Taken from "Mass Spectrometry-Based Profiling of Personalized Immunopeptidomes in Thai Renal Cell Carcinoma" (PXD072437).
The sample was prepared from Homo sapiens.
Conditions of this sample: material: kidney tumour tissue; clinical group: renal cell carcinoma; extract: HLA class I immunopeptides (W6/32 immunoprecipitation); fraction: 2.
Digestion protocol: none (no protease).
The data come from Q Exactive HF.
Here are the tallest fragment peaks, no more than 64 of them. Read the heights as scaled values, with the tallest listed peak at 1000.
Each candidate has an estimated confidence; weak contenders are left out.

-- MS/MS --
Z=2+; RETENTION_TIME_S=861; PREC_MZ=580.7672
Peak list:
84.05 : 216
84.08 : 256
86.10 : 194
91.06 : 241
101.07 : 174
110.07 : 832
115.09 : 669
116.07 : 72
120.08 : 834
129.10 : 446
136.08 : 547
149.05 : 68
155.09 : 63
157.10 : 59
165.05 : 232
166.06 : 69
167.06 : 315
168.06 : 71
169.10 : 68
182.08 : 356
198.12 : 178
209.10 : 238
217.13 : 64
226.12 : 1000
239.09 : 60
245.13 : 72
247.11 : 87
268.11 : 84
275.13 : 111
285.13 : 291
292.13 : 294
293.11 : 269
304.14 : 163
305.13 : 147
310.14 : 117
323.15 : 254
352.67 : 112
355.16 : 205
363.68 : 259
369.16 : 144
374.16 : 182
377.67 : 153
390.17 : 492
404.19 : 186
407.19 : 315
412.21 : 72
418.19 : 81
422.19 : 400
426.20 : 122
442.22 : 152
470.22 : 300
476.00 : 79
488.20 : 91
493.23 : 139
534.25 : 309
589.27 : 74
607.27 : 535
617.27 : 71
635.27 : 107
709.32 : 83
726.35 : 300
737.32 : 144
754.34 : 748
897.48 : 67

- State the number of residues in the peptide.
  The peptide has 9 residues.

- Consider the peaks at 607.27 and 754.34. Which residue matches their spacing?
  Difference 147.07, in line with phenylalanine (F) (residue mass 147.07).

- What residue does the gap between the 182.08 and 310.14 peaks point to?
  Here the gap is 128.06, a match for glutamine (Q) with its residue mass of 128.06.

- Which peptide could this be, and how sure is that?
  FHHANFPQY
Confidence: confident, 99%
Other possibilities: nothing close

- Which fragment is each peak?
  immonium Q-17 at 84.05, immonium Q at 101.07, immonium H at 110.07, immonium F at 120.08, immonium Y at 136.08, y1 at 182.08, internal PQ-28 at 198.12, internal HA at 209.10, internal FP-28 at 217.13, internal PQ at 226.12, internal FP at 245.13, internal HH at 275.13, b2 at 285.13, y2-18 at 292.13, y2-17 at 293.11, b5(2+) at 304.14, y2 at 310.14, internal HAN at 323.15, b6-17(2+) at 369.16, b6(2+) at 377.67, y3-17 at 390.17, b3-18 at 404.19, y3 at 407.19, b3 at 422.19, b7(2+) at 426.20, internal HANF at 470.22, b4 at 493.23, b5-18 at 589.27, b5 at 607.27, a6 at 726.35, b6-17 at 737.32, b6 at 754.34